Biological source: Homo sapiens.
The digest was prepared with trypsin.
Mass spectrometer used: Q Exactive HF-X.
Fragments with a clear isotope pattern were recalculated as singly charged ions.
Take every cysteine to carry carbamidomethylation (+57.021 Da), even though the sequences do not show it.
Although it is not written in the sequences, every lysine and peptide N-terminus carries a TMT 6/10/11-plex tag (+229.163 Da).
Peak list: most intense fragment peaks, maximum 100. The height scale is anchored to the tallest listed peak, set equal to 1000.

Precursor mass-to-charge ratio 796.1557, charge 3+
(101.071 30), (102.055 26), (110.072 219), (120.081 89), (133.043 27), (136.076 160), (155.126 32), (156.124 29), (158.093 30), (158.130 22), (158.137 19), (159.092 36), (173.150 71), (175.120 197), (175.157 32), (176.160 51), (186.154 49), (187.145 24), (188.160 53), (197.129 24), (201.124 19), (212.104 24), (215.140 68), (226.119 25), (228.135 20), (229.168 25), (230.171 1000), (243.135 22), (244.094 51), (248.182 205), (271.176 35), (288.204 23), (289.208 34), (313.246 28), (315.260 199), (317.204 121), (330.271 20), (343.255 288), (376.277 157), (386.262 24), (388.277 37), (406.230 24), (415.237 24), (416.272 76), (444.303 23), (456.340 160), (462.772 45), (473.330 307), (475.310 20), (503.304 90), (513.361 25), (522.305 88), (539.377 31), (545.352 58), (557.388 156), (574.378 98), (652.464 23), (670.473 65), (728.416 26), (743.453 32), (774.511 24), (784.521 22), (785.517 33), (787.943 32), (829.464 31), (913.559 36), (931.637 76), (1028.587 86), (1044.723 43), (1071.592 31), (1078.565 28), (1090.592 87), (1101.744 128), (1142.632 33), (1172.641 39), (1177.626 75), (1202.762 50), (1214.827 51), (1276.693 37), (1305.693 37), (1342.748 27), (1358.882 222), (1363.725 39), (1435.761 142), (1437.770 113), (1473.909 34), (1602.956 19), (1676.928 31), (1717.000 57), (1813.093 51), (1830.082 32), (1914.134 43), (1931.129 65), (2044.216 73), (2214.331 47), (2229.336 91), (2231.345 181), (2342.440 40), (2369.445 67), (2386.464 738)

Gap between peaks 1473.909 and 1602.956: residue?
A gap of 129.047 fits glutamate (E), residue mass 129.043.

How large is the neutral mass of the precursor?
It comes to 2385.445 Da, via (m/z − 1.00728) × 3.

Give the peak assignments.
376.277 y1 +K | 473.330 y2 +P | 574.378 y3 +T | 931.637 y4 +K | 1044.723 y5 +L | 1101.744 y6 +G | 1214.827 y7 +L | 1358.882 y9 +GS | 1473.909 y10 +D | 1602.956 y11 +E | 1717.000 y12 +N | 1830.082 y13 +I | 1931.129 y14 +T | 2044.216 y15 +L | 343.255 b1 +I | 456.340 b2 +L | 557.388 b3 +T | 670.473 b4 +I | 784.521 b5 +N | 913.559 b6 +E | 1028.587 b7 +D | 1172.641 b9 +GS | 1342.748 b11 +LG | 1813.093 b13 +LK | 1914.134 b14 +T | 539.377 b3-H2O | 652.464 b4-H2O | 315.260 a1 | 2386.464 precursor | 102.055 imm. E | 230.171 cleaved tag

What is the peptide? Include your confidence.
1. ILTINEDGSLGLKTPK | 99%

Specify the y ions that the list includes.
y1, y2, y3, y4, y5, y6, y7, y9, y10, y11, y12, y13, y14 and y15.

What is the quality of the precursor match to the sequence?
The expected m/z is 796.1557, making the error +0.1 ppm.